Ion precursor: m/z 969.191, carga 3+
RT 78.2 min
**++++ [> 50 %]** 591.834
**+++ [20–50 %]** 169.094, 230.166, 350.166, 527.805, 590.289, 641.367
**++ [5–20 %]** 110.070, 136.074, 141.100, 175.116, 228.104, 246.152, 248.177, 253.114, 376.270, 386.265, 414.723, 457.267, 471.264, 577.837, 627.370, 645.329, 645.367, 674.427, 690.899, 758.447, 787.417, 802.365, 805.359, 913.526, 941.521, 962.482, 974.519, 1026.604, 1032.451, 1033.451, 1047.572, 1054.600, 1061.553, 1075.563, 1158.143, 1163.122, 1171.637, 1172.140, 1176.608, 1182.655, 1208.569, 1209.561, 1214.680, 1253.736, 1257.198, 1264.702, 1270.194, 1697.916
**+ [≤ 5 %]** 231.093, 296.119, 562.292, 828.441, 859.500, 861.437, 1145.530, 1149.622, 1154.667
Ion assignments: 253.114 -> y2 | 350.166 -> y3 | 386.265 -> b1 | 828.441 -> b6 | 414.723 -> b6^2 | 941.521 -> b7 | 471.264 -> b7^2 | 1054.600 -> b8 | 527.805 -> b8^2 | 1182.655 -> b9 | 591.834 -> b9^2 | 641.367 -> b10^2 | 690.899 -> b11^2 | 1697.916 -> b14 | 1171.637 -> b18^2 | 974.519 -> y16-NH3^2 | 1264.702 -> b10-NH3 | 1163.122 -> b18-NH3^2 | 1270.194 -> b20-NH3^2 | 913.526 -> a7 | 1026.604 -> a8 | 1154.667 -> a9 | 141.100 -> int. PA-CO | 169.094 -> int. PA | 231.093 -> int. TE | 645.367 -> int. GK(tmt)TE | 136.074 -> imm. Y | 230.166 -> whole tag | 1172.140 -> b18^2+i
Proposed peptides:
1) (tmt)-RPNSGSLIQVVTTDGK(tmt)TELTPAY (0.99)
Molecular formula: C122[13C]8H215N31[15N]2O41
Monoisotopic mass: 2904.5962 Da
Protein: Dihydropteridine reductase (Qdpr, Q8BVI4)
Species: Mus musculus
Cleavage: one end was not made by the enzyme
Stretches of unproven order: P2-S6, T12-D14, G15-E18, L19-T20, A22-Y23

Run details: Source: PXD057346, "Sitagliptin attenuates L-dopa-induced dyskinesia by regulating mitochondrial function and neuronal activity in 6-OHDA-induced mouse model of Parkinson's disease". Material from Mus musculus was analysed. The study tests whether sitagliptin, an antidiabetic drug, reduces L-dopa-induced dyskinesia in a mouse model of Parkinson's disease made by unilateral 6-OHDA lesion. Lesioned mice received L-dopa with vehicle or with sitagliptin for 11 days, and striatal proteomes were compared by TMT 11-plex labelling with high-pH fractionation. Protease for the digest: trypsin. Mass spectrometer: Orbitrap Exploris 240. Fragmentation method: HCD.